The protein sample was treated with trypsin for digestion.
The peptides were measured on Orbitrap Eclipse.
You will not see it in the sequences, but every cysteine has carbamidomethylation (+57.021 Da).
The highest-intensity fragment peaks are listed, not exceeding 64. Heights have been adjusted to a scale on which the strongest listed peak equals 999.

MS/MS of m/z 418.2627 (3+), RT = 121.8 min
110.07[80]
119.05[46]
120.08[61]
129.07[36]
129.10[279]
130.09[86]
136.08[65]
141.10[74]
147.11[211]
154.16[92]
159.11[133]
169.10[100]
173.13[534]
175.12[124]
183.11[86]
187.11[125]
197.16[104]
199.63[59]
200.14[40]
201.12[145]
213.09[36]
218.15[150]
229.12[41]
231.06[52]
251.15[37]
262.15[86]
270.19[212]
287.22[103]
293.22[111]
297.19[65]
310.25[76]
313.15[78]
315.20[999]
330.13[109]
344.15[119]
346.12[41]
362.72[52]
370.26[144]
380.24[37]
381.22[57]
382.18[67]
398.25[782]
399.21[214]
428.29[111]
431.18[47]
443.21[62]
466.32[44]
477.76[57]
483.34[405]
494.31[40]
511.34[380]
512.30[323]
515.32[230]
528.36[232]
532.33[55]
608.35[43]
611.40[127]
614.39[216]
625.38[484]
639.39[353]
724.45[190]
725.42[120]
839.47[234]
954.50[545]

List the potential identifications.
#1 RLQLQVSLPAK (high, 99%)

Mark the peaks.
129.10 = y1-H2O, 130.09 = y1-NH3, 141.10 = internal PA-CO, 147.11 = y1, 169.10 = internal PA, 199.63 = b3++, 200.14 = y2-H2O, 201.12 = y2-NH3, 218.15 = y2, 270.19 = b2, 297.19 = y3-H2O, 315.20 = y3, 362.72 = y7-H2O++, 370.26 = a3, 380.24 = b3-H2O, 381.22 = b3-NH3, 398.25 = b3, 428.29 = y4, 483.34 = a4, 494.31 = b4-NH3, 511.34 = b4, 515.32 = y5, 611.40 = a5, 614.39 = y6, 639.39 = b5, 725.42 = y7-NH3
Probable co-eluting peptide: VSIDDVLIHSR, charge 3, m/z 418.57; its peaks: 175.12 = y1, 187.11 = b2, 262.15 = y2, 399.21 = y3, 512.30 = y4, 625.38 = y5, 724.45 = y6, 839.47 = y7, 954.50 = y8